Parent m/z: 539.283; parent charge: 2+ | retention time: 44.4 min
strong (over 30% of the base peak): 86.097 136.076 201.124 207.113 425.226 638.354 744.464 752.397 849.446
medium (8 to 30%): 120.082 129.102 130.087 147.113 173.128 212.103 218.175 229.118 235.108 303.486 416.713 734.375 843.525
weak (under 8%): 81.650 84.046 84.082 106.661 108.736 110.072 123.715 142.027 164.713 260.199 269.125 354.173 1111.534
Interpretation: DIPNGSFSIK
Reliability: 99%
Close rivals: none found
Mods: none; Chemical formula: C48H76N12O16; Share of listed intensity explained: 73%; Bonds covered: 5 of 9; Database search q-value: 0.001; Source protein: Filamin-A (cher, Q9VEN1); Location: 1302-1311; Taxon: Drosophila melanogaster; Neutral mass: 1076.551 Da
Peak identities: 84.082 immonium K-NH3, 86.097 immonium L/I, 120.082 immonium F, 129.102 y1-H2O+, 130.087 y1-NH3+, 147.113 y1+, 201.124 a2+, 207.113 int SF-CO, 212.103 int PN, 229.118 b2+, 235.108 int SF, 260.199 y2+, 269.125 int PNG, 416.713 y8-NH3++, 425.226 y8++, 638.354 y6+, 734.375 y7-H2O+, 752.397 y7+, 849.446 y8+

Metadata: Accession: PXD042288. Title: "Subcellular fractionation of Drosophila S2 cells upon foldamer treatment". Taxon: Drosophila melanogaster. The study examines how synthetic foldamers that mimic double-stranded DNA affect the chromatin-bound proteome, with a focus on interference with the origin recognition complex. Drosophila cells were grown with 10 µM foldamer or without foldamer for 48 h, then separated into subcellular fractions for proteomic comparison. Sample conditions: material: cultured cells; medium: Schneider's Drosophila medium; time: 48 h. The proteins underwent trypsin digestion. The instrument in this experiment was Q Exactive HF; ions were fragmented by HCD.